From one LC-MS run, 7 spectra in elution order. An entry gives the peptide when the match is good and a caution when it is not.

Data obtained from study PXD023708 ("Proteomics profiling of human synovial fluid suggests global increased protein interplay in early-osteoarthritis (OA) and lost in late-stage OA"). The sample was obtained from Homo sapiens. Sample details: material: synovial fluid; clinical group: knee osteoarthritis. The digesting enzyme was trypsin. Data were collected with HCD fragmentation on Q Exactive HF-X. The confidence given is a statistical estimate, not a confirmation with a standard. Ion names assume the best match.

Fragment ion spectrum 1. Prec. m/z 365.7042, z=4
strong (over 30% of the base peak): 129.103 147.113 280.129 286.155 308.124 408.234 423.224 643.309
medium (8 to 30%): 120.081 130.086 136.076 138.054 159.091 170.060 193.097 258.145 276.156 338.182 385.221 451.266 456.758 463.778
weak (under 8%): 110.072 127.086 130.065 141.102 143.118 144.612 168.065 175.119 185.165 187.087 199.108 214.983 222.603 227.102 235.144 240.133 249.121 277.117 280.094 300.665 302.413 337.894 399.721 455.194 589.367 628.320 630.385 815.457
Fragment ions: 129.103 y1-H2O | 130.086 y1-NH3 | 136.076 immonium Y | 147.113 y1 | 159.091 immonium W | 258.145 y2-H2O | 276.156 y2 | 286.155 b2 | 385.221 b3 | 399.721 y6-NH3^2 | 408.234 y6^2 | 456.758 y7^2 | 589.367 y4 | 815.457 y6
Peptide call: VWVYPPEK(cam)KEK
Confidence in the match: 0.40
Also possible: VWVYPPEKK(cam)EK (0.35)

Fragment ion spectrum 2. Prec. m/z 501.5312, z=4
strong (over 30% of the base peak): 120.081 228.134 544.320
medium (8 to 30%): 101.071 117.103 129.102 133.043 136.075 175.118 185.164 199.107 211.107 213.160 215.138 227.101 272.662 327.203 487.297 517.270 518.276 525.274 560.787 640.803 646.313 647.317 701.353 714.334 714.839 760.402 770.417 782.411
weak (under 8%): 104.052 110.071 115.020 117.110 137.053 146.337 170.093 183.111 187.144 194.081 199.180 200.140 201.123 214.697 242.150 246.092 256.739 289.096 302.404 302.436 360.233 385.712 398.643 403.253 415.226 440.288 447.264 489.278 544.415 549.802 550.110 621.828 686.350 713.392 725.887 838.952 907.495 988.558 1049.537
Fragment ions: 101.071 immonium Q | 110.071 immonium H | 175.118 y1 | 200.140 a2 | 211.107 b2-NH3 | 228.134 b2 | 242.150 int. LGA | 272.662 y4^2 | 327.203 b3 | 360.233 y2 | 385.712 y6^2 | 440.288 b4 | 447.264 y3 | 544.320 y4 | 549.802 y9^2 | 725.887 y13^2 | 770.417 y6 | 782.411 y14^2 | 838.952 y15^2
Peptide call: VQVLLGAHSLSQPEPSK(cam)R
Confidence in the match: 0.90
Chemical formula: C87H147N27O27 | Monoisotopic mass: 2002.0960 Da | Error: -0.1 ppm

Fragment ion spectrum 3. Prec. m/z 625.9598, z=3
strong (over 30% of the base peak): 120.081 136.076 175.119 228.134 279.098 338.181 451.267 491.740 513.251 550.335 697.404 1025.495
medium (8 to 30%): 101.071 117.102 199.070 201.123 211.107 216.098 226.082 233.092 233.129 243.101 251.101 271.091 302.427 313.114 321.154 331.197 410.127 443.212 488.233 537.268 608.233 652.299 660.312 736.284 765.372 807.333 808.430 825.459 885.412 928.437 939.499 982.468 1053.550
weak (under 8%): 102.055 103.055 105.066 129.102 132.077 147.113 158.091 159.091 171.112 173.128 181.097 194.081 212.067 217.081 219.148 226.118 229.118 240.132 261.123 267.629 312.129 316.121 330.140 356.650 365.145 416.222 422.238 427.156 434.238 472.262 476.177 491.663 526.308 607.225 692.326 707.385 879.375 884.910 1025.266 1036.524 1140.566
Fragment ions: 101.071 immonium Q | 120.081 immonium F | 136.076 immonium Y | 158.091 y1-NH3 | 175.119 y1 | 216.098 int. SQ | 251.101 a2 | 279.098 b2 | 312.129 int. SQN-H2O | 321.154 y2-NH3 | 330.140 int. SQN | 338.181 y2 | 434.238 y3-NH3 | 451.267 y3 | 476.177 b4-H2O | 550.335 y4 | 608.233 b5 | 697.404 y5 | 736.284 b6 | 808.430 y6-NH3 | 825.459 y6 | 939.499 y7 | 1036.524 y8-NH3 | 1053.550 y8 | 1140.566 y9
Peptide call: YN(deam)SQNQSNNQFVLYR
Confidence in the match: 0.95
Chemical formula: C81H118N24O28 | Monoisotopic mass: 1874.8547 Da | Error: +1.5 ppm

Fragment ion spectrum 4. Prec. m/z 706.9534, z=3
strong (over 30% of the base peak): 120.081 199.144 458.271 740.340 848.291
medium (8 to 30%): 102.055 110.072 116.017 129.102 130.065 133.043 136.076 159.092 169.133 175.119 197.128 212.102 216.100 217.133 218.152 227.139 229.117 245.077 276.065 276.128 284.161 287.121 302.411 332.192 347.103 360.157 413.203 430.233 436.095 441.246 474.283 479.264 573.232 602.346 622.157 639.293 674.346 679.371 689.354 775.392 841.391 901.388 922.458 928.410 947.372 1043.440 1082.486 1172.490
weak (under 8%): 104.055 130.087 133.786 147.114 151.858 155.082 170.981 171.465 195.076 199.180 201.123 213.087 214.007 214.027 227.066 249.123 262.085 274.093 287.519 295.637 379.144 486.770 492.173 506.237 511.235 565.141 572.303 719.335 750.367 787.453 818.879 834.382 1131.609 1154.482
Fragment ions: 102.055 immonium E | 120.081 immonium F | 129.102 y1-H2O | 130.087 y1-NH3 | 133.043 immonium C(cam) | 147.114 y1 | 199.144 a2 | 201.123 y2-NH3 | 218.152 y2 | 227.139 b2 | 284.161 b3 | 332.192 y3 | 347.103 int. GEC(cam) | 413.203 b4 | 436.095 int. C(cam)C(cam)D | 479.264 y4 | 565.141 int. EC(cam)C(cam)D | 573.232 b5 | 639.293 y5 | 740.340 y6 | 841.391 y7 | 848.291 b7 | 928.410 y8 | 947.372 b8 | 1043.440 y9 | 1154.482 y10-H2O | 1172.490 y10
Peptide call: (+26)-SLGEC(cam)C(cam)DVEDSTTC(cam)FNAK
Confidence in the match: 0.85
Monoisotopic mass: 2117.8340 Da | Error: +2.1 ppm

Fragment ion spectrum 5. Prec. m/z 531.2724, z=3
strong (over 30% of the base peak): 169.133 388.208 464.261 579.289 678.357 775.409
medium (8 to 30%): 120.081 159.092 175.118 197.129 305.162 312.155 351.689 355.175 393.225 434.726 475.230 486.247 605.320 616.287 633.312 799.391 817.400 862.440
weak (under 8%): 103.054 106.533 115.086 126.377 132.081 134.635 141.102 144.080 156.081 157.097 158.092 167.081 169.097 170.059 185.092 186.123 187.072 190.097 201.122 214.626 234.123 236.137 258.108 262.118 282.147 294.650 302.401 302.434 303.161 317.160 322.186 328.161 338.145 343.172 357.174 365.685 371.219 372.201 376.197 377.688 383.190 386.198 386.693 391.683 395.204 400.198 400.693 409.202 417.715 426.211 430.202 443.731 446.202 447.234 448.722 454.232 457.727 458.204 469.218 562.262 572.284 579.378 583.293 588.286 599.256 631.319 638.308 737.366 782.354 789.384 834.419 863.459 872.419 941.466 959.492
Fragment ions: 120.081 immonium F | 157.097 int. PS-CO | 158.092 y1-NH3 | 159.092 immonium W | 167.081 int. PS-H2O | 169.133 int. PV-CO | 175.118 y1 | 185.092 int. PS | 187.072 int. DA | 197.129 int. PV | 234.123 int. NF-CO | 258.108 int. DAA | 262.118 int. NF | 305.162 y2-NH3 | 312.155 int. PVD | 317.160 b4^2 | 322.186 y2 | 355.175 b2-NH3 | 357.174 b5-NH3^2 | 365.685 b5^2 | 372.201 b2 | 376.197 y3-NH3 | 383.190 int. PVDA | 388.208 y7^2 | 393.225 y3 | 400.198 b6-H2O^2 | 400.693 b6-NH3^2 | 409.202 b6^2 | 446.202 int. NFPS | 447.234 y4-NH3 | 448.722 b7-H2O^2 | 454.232 int. PVDAA | 457.727 b7^2 | 464.261 y4 | 469.218 b3-NH3 | 486.247 b3 | 562.262 y5-NH3 | 579.289 y5 | 605.320 a4 | 616.287 b4-NH3 | 633.312 b4 | 678.357 y6 | 775.409 y7 | 799.391 b6-H2O | 817.400 b6 | 862.440 y8 | 959.492 y9
Peptide call: WK(cam)NFPSPVDAAFR
Confidence in the match: 0.70

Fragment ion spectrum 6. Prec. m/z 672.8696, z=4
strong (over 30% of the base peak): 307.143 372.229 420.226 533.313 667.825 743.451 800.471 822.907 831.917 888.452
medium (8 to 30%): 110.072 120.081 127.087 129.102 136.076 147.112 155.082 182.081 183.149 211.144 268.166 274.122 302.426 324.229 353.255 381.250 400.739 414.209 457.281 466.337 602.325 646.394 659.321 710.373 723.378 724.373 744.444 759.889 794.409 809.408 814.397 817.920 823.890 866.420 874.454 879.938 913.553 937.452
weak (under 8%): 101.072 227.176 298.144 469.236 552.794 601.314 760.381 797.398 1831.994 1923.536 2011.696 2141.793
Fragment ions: 110.072 immonium H | 127.087 int. GP-CO | 129.102 y1-H2O | 136.076 immonium Y | 147.112 y1 | 155.082 int. GP | 183.149 int. PL-CO | 211.144 int. PL | 227.176 int. LI | 268.166 int. IGP | 274.122 int. IC(cam) | 307.143 y2 | 324.229 int. PLI | 372.229 y6^2 | 381.250 int. LIGP | 400.739 y7^2 | 414.209 b3 | 420.226 y3 | 457.281 y8^2 | 469.236 b8^2 | 533.313 y4 | 601.314 b10-H2O^2 | 646.394 y5 | 659.321 b11-NH3^2 | 667.825 b11^2 | 724.373 b12^2 | 743.451 y6 | 759.889 b13^2 | 794.409 b14-H2O^2 | 800.471 y7 | 822.907 b15-H2O^2 | 831.917 b15^2 | 866.420 b7 | 879.938 b16-NH3^2 | 888.452 b16^2 | 913.553 y8 | 937.452 b8
Peptide call: IYHSHIDAPK(cam)DIASGLIGPLIIC(cam)K
Confidence in the match: 0.65
Also possible: IYHSHIDAPKD(cam)IASGLIGPLIIC(cam)K (0.05)

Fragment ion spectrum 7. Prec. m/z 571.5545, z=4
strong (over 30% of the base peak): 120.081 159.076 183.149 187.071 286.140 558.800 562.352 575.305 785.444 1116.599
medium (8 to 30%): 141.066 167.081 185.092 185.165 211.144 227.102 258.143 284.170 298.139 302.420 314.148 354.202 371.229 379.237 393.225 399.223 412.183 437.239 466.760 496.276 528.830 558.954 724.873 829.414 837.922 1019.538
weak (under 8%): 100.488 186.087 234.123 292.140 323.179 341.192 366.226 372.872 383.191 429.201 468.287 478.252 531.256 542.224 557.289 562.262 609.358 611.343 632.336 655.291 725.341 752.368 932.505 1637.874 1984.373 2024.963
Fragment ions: 120.081 immonium F | 159.076 a2 | 167.081 int. PS-H2O | 183.149 int. LP-CO | 185.092 int. PS | 186.087 int. AN | 187.071 b2 | 211.144 int. LP | 227.102 int. PE | 258.143 a3 | 286.140 b3 | 298.139 int. PEA | 341.192 y2 | 371.229 a4 | 372.872 y9^3 | 393.225 y6^2 | 399.223 b4 | 412.183 int. PEAN | 429.201 int. PHH(cam) | 437.239 int. PLPE | 466.760 y7^2 | 478.252 y3 | 496.276 b5 | 558.800 y9^2 | 558.954 y14^3 | 575.305 y4 | 609.358 b6 | 632.336 y10^2 | 724.873 y12^2 | 785.444 y6 | 829.414 y14-NH3^2 | 837.922 y14^2 | 932.505 y7 | 1019.538 y8 | 1116.599 y9
Peptide call: GEVLPLPEANFPSFPLPHH(cam)K
Confidence in the match: 0.45
Also possible: GEVLPLPEANFPSFPLPH(cam)HK (0.20); GEVLPLPEANFPSFPLPHHK(cam) (0.10)